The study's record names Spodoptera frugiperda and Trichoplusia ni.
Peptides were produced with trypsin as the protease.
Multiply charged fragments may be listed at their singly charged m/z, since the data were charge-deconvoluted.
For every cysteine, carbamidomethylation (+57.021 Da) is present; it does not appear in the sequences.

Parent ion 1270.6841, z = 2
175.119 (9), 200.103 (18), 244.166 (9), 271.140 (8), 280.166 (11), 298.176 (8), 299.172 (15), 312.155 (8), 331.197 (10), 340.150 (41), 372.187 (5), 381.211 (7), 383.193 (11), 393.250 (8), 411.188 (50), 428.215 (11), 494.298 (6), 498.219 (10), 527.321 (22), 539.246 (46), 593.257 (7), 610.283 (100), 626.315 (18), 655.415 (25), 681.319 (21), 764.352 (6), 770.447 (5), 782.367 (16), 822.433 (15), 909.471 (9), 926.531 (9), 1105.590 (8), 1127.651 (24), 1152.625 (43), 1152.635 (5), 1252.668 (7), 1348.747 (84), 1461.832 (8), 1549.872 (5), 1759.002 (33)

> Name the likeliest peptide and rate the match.
(pyro)-QEVAQAATPLSIPVPEGVDKPVSPK 0.99

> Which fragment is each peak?
int AQ (200.103), y_2 (244.166), int AQA (271.140), int PLS-H2O (280.166), int PLS (298.176), int VAQ (299.172), a_3 (312.155), y_3 (331.197), b_3 (340.150), int QAAT (372.187), int PVSP (381.211), a_4 (383.193), b_4 (411.188), int EVAQ (428.215), int PEGVD (498.219), y_5 (527.321), b_5 (539.246), b_6-NH3 (593.257), b_6 (610.283), int PEGVDK (626.315), y_6 (655.415), b_7 (681.319), b_8-H2O (764.352), y_7 (770.447), b_8 (782.367), y_9 (926.531), b_22^2 (1105.590), y_11 (1152.625), y_13 (1348.747), y_14 (1461.832), y_17 (1759.002)